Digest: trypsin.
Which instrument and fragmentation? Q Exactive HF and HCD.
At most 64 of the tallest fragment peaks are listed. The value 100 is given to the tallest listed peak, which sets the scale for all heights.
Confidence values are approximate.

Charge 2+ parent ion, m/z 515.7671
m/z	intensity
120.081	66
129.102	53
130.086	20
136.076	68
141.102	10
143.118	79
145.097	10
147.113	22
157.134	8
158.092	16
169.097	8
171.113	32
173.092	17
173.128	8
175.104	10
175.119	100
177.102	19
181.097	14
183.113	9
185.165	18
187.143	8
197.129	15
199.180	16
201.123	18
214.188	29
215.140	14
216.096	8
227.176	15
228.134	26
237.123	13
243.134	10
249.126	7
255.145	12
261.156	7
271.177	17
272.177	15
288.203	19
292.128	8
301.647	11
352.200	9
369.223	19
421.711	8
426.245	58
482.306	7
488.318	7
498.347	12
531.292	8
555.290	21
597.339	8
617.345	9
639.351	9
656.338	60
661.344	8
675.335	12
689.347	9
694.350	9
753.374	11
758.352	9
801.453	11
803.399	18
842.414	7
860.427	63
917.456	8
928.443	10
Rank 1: GLGFTEGPPR - 99%
PTMs: none; Error: -4.6 ppm; Backbone bonds with an ion: 7 of 9; Neutral mass: 1029.520 Da
Ion assignments: imm. F 120.081, a2 143.118, y1-17 158.092, b2 171.113, y1 175.119, b3 228.134, y2-17 255.145, y3-17 352.200, y3 369.223, y8-18^2 421.711, y4 426.245, y5 555.290, y6 656.338, y7 803.399, y8-18 842.414, y8 860.427